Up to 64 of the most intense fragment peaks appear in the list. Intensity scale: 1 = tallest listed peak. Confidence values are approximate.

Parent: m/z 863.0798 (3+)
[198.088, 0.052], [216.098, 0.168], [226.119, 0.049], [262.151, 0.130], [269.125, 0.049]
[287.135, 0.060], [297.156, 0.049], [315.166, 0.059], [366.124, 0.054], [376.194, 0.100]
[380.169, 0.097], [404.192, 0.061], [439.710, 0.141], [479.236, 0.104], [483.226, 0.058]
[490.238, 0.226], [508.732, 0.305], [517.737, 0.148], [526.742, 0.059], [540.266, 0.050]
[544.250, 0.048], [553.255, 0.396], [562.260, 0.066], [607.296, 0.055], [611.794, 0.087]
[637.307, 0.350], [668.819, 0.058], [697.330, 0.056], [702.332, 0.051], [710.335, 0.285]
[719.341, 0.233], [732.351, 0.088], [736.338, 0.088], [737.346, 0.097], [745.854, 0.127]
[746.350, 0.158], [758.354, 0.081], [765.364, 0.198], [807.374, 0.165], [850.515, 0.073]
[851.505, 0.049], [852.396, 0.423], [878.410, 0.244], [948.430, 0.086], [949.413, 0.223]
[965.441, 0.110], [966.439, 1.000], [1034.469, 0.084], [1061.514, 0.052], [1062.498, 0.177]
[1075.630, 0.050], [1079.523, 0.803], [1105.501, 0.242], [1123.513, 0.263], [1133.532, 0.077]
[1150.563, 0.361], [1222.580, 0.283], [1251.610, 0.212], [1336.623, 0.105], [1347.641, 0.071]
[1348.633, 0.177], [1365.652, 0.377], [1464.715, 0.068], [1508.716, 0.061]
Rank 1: NQHVQEAASSAVNTAINSQFNNSR
Confidence in the match: 0.99
Alternative assignments: none in contention
Monoisotopic mass: 2586.2171 Da
Error: +0.2 ppm
Intensity explained: 90%
Bond coverage: 20 of 23
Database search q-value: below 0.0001
Protein: Secretory carrier-associated membrane protein (Scamp, Q9NHD7)
Protein's organism: Drosophila melanogaster
Residues the ladder does not order: N1-H3, S23-R24
Fragment annotation: 198.088 [int. NT-H2O], 216.098 [int. NT], 262.151 [y(2)], 269.125 [int. NTA-H2O], 287.135 [int. NTA], 297.156 [int. VNT-H2O], 315.166 [int. VNT], 376.194 [y(3)], 380.169 [b(3)], 404.192 [b(7) 2+], 439.710 [b(8) 2+], 479.236 [b(4)], 483.226 [b(9) 2+], 490.238 [y(4)], 517.737 [b(10)-H2O 2+], 526.742 [b(10) 2+], 540.266 [y(9) 2+], 553.255 [b(11)-H2O 2+], 562.260 [b(11) 2+], 607.296 [b(5)], 611.794 [b(12) 2+], 637.307 [y(5)], 668.819 [b(13) 2+], 710.335 [b(14)-H2O 2+], 719.341 [b(14) 2+], 736.338 [b(6)], 745.854 [b(15)-H2O 2+], 746.350 [b(15)-NH3 2+], 765.364 [y(6)], 807.374 [b(7)], 852.396 [y(7)], 878.410 [b(8)], 949.413 [y(8)-NH3], 965.441 [b(9)], 966.439 [y(8)], 1034.469 [b(10)-H2O], 1061.514 [y(9)-H2O], 1062.498 [y(9)-NH3], 1079.523 [y(9)], 1105.501 [b(11)-H2O], 1123.513 [b(11)], 1133.532 [y(10)-NH3], 1150.563 [y(10)], 1222.580 [b(12)], 1251.610 [y(11)], 1336.623 [b(13)], 1347.641 [y(12)-H2O], 1348.633 [y(12)-NH3], 1365.652 [y(12)], 1464.715 [y(13)], 1508.716 [b(15)]

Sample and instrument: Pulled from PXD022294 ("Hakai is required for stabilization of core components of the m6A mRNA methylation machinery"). Sampled organism(s): Drosophila melanogaster. Conditions of this sample: strain: S2R+; material: cells; genotype: control knockdown (lacZ dsRNA). Digestion protease: trypsin. Instrument and fragmentation method: Q Exactive Plus, HCD.